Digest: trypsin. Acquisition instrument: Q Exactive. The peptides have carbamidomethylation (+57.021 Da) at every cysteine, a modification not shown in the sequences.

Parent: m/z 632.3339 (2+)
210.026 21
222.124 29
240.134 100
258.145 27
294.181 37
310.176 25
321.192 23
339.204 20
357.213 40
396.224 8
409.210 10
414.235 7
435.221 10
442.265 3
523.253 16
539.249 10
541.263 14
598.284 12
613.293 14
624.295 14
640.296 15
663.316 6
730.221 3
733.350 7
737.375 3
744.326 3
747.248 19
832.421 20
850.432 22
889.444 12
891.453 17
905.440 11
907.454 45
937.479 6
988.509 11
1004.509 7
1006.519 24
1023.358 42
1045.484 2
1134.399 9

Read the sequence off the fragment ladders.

A neutral mass of 1262.653 Da follows from the precursor at m/z 632.3339 with charge 2+.

Series: y; read from: C-terminus; start: water plus a proton (19.018):
y2 294.181: +275.163 = possibly F + K
y3 409.210: +115.029 = D
y4 523.253: +114.043 = N
y5 624.295: +101.042 = T
y6 737.375: +113.080 = L/I
y7 850.432: +113.057 = P(+15.99)
y8 907.454: +57.022 = G
y9 1006.519: +99.065 = V
From the last y ion to the whole peptide (MH+): 257.14 = possibly E + K, or R + T

Start at 1.007 (a proton) and follow the b series from the N-terminus:
b2 258.145: +257.138 = possibly E + K, or R + T
b3 357.213: +99.068 = V
b4 414.235: +57.022 = G

That gives [257.138 Da]VGP[Oxidation]LTND[275.163 Da]; these steps do not settle the rest. I and L are not distinguished.

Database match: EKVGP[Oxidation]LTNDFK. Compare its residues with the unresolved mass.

257.138 = EK (calculated 257.138)
275.163 = FK (calculated 275.163)
The whole peptide comes to 1262.651 Da, against 1262.653 measured.

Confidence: strong, 90%
Assigned peaks: y2 (294.181); y3 (409.210); y4 (523.253); y5 (624.295); y6 (737.375); y7 (850.432); y8 (907.454); y9 (1006.519); b2 (258.145); b3 (357.213); b4 (414.235); y7-H2O (832.421); y8-H2O (889.444); y9-H2O (988.509); b2-H2O (240.134); b3-H2O (339.204); b4-H2O (396.224)